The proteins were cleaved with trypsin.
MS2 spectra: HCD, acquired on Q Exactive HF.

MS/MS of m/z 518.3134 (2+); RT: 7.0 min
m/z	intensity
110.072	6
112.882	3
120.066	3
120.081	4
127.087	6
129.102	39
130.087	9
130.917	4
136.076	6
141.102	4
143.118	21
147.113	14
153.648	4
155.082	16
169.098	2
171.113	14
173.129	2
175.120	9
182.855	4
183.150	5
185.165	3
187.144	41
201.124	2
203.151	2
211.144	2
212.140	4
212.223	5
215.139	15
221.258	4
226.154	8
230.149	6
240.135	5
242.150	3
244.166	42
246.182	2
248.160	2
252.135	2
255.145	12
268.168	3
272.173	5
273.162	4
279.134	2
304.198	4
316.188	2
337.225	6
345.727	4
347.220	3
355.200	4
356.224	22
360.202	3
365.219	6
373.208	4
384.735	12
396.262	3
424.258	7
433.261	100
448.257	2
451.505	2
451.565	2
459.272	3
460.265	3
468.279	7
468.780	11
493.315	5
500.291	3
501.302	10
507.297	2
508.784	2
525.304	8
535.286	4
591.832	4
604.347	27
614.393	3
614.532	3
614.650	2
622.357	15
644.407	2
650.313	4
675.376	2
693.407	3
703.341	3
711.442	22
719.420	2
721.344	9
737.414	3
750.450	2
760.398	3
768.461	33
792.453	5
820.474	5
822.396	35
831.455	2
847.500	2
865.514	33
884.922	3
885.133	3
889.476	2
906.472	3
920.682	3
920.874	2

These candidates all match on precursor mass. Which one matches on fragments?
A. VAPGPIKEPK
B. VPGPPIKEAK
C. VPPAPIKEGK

Final answer: A, VAPGPIKEPK.

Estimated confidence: almost certain
Fragment assignments: 127.087: internal-PG-28 | 129.102: y1-18 | 130.087: y1-17 | 141.102: internal-AP-28 | 143.118: a2 | 147.113: y1 | 155.082: internal-PG | 169.098: internal-AP | 171.113: b2 | 183.150: internal-PI-28 | 211.144: internal-PI | 226.154: y2-18 | 244.166: y2 | 252.135: internal-PGP | 268.168: b3 | 347.220: y6-18^2 | 355.200: y3-18 | 356.224: y6^2 | 365.219: internal-PGPI | 373.208: y3 | 384.735: y7^2 | 396.262: internal-GPIK | 424.258: y8-18^2 | 433.261: y8^2 | 460.265: y9-17^2 | 468.279: internal-PIKE | 468.780: y9^2 | 493.315: internal-PGPIK | 501.302: y4 | 614.393: y5 | 622.357: internal-PGPIKE | 711.442: y6 | 750.450: y7-18 | 768.461: y7 | 847.500: y8-18 | 865.514: y8